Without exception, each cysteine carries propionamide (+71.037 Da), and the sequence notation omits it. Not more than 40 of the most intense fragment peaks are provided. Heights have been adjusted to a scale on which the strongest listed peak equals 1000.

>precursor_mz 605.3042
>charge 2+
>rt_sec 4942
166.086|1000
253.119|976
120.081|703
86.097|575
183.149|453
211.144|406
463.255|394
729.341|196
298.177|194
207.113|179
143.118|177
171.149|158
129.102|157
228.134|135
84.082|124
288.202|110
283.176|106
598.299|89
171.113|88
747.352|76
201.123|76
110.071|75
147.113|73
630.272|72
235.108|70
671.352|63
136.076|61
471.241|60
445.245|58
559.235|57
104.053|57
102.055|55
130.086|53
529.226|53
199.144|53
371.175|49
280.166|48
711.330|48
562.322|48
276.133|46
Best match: GLGMGMTVPISF 99%
Formula: C54H88N12O15S2 | Error: +0.4 ppm | Share of listed intensity explained: 78% | Cleavages seen: 6 of 11 | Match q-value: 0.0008 | Measured neutral mass: 1208.594 Da | Termini: one end was not made by the enzyme
Ion assignments: 166.086 = y1 | 253.119 = y2 | 463.255 = y4 | 562.322 = y5 | 171.113 = b2 | 228.134 = b3 | 747.352 = b8 | 235.108 = y2-H2O | 445.245 = y4-H2O | 529.226 = b6-H2O | 630.272 = b7-H2O | 729.341 = b8-H2O | 143.118 = a2 | 183.149 = internal-PI-CO | 201.123 = internal-TV | 211.144 = internal-PI | 280.166 = internal-TVP-H2O | 298.177 = internal-TVP | 86.097 = imm. L/I | 104.053 = imm. M | 120.081 = imm. F

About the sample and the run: organism=Bos taurus. Recorded for this sample: strain: German Holstein; material: kidney cortex and medulla; medium: total mixed ration, 15% crude protein. Protein digestion was performed with trypsin. The mass spectrometer used for acquisition was Q Exactive HF.